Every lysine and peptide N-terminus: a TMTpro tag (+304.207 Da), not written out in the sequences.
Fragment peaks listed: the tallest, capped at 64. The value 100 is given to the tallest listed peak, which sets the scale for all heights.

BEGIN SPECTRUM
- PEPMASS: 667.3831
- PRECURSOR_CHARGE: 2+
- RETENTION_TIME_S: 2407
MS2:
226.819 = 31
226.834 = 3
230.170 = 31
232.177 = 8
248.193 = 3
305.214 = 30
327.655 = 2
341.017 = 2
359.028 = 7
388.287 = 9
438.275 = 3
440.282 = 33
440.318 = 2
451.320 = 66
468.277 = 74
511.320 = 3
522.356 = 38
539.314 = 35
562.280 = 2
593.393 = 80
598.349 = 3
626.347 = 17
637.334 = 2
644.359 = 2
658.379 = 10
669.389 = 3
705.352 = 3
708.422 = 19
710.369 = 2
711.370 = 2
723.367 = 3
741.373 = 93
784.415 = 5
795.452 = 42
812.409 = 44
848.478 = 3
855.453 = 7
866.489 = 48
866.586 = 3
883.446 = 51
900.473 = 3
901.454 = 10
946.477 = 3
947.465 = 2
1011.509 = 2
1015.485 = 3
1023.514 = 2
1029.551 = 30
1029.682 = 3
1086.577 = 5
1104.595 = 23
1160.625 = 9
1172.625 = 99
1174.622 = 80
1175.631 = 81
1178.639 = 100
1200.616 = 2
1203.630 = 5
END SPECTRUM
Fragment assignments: 451.320 y1 +K; 522.356 y2 +A; 593.393 y3 +A; 708.422 y4 +D; 795.452 y5 +S; 866.489 y6 +A; 468.277 b1 +Y; 539.314 b2 +A; 626.347 b3 +S; 741.373 b4 +D; 812.409 b5 +A; 883.446 b6 +A; 848.478 y6-H2O; 723.367 b4-H2O; 440.282 a1; 511.320 a2; 598.349 a3; 784.415 a5; 855.453 a6; 658.379 prec-H2O 2+; 305.214 cleaved tag
Candidate sequences:
- YASDAAK, 99%
Modified residues: only the fixed ones; Mass error: -1.4 ppm; Bond coverage: 6 of 6; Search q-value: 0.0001; Protein: oxoglutarate dehydrogenase (succinyl-transferring) (sucA, Q6MJP2); Residues: 370-376; Observed mass: 1332.752 Da

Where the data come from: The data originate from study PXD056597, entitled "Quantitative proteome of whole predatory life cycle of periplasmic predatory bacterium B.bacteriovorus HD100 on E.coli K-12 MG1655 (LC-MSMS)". The biological material was derived from Bdellovibrio bacteriovorus HD100. Sample conditions: strain: HD100 and K-12 MG1655; material: cell pellet; genotype: wild type; medium: Ca/HEPES buffer. The digestion used trypsin. What were the spectra measured on? Orbitrap Fusion Lumos.